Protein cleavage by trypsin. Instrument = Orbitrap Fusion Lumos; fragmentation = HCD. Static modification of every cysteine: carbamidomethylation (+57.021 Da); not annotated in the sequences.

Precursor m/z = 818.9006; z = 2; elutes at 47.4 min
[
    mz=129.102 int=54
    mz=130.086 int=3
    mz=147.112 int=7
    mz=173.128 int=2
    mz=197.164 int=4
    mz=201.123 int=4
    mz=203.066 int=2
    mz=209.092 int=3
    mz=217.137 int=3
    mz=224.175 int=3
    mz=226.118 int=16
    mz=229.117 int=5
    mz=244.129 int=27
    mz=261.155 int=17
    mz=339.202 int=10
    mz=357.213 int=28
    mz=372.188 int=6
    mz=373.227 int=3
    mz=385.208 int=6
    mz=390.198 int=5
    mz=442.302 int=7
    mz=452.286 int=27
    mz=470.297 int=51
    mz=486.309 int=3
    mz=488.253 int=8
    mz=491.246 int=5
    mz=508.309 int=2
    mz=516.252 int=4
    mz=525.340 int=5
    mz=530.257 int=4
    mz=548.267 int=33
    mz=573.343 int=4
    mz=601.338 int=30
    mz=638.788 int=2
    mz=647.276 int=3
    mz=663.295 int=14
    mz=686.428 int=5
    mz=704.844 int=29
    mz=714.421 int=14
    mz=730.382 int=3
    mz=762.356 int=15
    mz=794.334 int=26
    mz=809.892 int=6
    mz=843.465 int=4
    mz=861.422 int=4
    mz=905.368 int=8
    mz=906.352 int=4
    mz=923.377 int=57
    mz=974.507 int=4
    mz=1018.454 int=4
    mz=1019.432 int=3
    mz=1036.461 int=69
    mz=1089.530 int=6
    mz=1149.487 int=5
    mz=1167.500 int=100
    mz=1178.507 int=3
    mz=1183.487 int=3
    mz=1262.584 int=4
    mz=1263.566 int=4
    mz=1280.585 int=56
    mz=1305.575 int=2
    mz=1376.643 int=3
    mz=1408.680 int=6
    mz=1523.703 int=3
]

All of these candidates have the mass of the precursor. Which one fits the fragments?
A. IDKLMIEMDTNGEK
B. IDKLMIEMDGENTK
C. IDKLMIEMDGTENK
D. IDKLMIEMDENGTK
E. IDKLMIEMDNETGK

IDKLMIEMDGTENK, candidate C. b and y ions matched: 20 for A, 21 for B, 24 for C, 20 for D and 20 for E.

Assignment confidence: firm
Marked peaks: {"y1": 147.112, "y2": 261.155, "y3": 390.198, "y4": 491.246, "y5": 548.267, "y6": 663.295, "y7": 794.334, "y8": 923.377, "y9": 1036.461, "y10": 1167.500, "y11": 1280.585, "y12": 1408.680, "y12++": 704.844, "y13": 1523.703, "y13++": 762.356, "b2": 229.117, "b3": 357.213, "b4": 470.297, "b5": 601.338, "b6": 714.421, "b7": 843.465, "b8": 974.507, "b9": 1089.530, "b12": 1376.643, "y1-H2O": 129.102, "y1-NH3": 130.086, "y2-NH3": 244.129, "y3-H2O": 372.188, "y5-H2O": 530.257, "y8-H2O": 905.368, "y8-NH3": 906.352, "y9-H2O": 1018.454, "y9-NH3": 1019.432, "y10-H2O": 1149.487, "y11-H2O": 1262.584, "y11-NH3": 1263.566, "b3-H2O": 339.202, "b4-H2O": 452.286, "a2": 201.123, "a4": 442.302, "a5": 573.343, "a6": 686.428, "precursor-H2O++": 809.892, "internal KLM": 373.227, "internal KLMI": 486.309, "internal DKLM": 488.253}